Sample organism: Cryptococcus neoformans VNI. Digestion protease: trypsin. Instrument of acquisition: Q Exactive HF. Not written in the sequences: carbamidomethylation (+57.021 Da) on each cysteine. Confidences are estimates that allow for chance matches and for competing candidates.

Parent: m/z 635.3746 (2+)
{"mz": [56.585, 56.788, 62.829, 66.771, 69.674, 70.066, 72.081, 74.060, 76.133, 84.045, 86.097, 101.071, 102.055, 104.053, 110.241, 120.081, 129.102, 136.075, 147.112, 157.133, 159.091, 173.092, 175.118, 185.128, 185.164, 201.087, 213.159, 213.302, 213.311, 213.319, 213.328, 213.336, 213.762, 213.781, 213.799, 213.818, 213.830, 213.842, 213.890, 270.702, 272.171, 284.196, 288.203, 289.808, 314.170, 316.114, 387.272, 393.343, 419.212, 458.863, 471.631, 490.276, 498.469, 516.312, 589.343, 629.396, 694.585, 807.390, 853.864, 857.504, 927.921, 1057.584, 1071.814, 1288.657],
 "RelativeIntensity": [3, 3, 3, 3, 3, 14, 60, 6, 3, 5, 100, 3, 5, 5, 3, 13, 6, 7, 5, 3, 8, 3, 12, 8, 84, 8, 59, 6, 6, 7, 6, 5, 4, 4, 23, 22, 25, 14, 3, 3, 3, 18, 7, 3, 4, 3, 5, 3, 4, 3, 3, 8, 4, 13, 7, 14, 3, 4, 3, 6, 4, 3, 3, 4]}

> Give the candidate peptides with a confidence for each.
VLAEDLLEVLR 99%

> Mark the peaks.
72.081 -> imm V, 84.045 -> imm E-H2O, 86.097 -> imm L/I, 102.055 -> imm E, 157.133 -> internal LA-CO, 173.092 -> internal AE-CO, 175.118 -> y1, 185.128 -> internal LA, 185.164 -> a2, 201.087 -> internal AE, 213.159 -> b2, 284.196 -> b3, 288.203 -> y2, 314.170 -> internal LAE, 316.114 -> internal AED, 387.272 -> y3, 516.312 -> y4, 629.396 -> y5, 857.504 -> y7, 1057.584 -> y9

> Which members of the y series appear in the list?
y1, y2, y3, y4, y5, y7 and y9.

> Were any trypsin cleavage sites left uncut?
Count: 0.

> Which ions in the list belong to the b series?
b2 and b3.